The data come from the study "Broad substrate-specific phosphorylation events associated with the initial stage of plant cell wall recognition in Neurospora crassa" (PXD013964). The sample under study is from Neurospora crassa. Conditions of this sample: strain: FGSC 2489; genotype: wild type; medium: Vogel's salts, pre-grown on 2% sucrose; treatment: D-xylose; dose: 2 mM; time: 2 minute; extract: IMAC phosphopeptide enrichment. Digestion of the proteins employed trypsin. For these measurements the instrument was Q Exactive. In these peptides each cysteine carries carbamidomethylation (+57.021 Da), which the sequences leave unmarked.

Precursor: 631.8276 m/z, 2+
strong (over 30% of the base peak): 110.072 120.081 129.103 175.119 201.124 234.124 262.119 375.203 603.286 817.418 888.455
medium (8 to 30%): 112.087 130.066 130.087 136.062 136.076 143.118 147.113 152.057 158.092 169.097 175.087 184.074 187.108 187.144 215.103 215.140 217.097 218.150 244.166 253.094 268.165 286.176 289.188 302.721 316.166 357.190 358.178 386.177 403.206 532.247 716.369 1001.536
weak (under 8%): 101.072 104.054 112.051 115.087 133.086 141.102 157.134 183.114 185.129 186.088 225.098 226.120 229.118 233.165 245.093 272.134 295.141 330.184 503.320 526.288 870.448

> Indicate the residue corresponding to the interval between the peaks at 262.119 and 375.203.
Observed difference: 113.084. Matching residue: leucine or isoleucine (L/I). Residue mass: 113.084.

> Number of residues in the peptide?
11 amino acid residues.

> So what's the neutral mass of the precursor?
The m/z less the proton mass (1.00728), all multiplied by 2, is 1261.641 Da.

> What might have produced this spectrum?
NFLATLAENNR, probability 99%

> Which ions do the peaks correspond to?
175.119 is y1, 403.206 is y3, 532.247 is y4, 603.286 is y5, 716.369 is y6, 817.418 is y7, 888.455 is y8, 1001.536 is y9, 262.119 is b2, 375.203 is b3, 158.092 is y1-NH3, 272.134 is y2-NH3, 386.177 is y3-NH3, 870.448 is y8-H2O, 245.093 is b2-NH3, 357.190 is b3-H2O, 358.178 is b3-NH3, 234.124 is a2, 157.134 is int(LA-CO), 185.129 is int(LA), 187.144 is int(TL-CO), 215.140 is int(TL), 268.165 is int(LAT-H2O), 286.176 is int(LAT), 112.087 is imm. R-NH3, 120.081 is imm. F

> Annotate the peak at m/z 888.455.
Ion y8 is the peak at m/z 888.455: the last 8 residues (ATLAENNR), charge 1+.